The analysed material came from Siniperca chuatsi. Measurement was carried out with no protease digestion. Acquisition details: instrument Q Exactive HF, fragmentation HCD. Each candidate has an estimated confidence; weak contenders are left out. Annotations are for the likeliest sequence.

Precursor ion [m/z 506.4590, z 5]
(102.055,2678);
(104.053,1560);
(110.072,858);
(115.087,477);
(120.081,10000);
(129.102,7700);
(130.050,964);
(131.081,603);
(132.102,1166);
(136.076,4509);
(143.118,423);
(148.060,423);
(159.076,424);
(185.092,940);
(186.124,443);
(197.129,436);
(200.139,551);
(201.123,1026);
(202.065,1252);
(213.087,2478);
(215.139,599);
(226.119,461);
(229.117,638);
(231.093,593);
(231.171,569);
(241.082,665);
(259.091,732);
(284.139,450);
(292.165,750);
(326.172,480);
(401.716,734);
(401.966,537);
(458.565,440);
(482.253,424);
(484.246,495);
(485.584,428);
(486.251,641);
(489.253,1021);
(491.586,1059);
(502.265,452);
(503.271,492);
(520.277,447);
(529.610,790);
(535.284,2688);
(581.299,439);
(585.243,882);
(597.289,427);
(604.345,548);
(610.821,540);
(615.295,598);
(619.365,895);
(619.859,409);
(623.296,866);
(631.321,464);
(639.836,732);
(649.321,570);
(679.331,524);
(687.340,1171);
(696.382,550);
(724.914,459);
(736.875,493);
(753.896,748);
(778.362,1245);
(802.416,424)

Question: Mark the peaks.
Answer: {"102.055": "Imm-E", "104.053": "Imm-M", "110.072": "Imm-H", "120.081": "Imm-F", "132.102": "y1", "136.076": "Imm-Y", "185.092": "int PD-CO", "200.139": "int AK", "201.123": "int LS", "213.087": "int PD", "229.117": "int VE", "231.171": "y2", "241.082": "int EE-H2O", "259.091": "int EE", "292.165": "b2", "326.172": "int PDL", "502.265": "b4-H2O", "520.277": "b4", "535.284": "y14+++", "631.321": "y11-NH3++", "639.836": "y11++", "649.321": "b5", "696.382": "y12++", "753.896": "y13++", "778.362": "b6", "802.416": "y14++"}

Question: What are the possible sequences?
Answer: YKVEEEFPDLSKHNNHMAKVL (0.99)

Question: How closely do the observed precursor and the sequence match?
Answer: Using the theoretical m/z of 506.4579, one obtains an error of +2.2 ppm.

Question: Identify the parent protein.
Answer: creatine kinase (C7ASM1), residues 14 to 34.

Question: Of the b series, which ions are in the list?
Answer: b2, b4, b5 and b6.

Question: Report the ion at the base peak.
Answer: Peak m/z 120.081 -> Imm-F: the immonium ion of phenylalanine.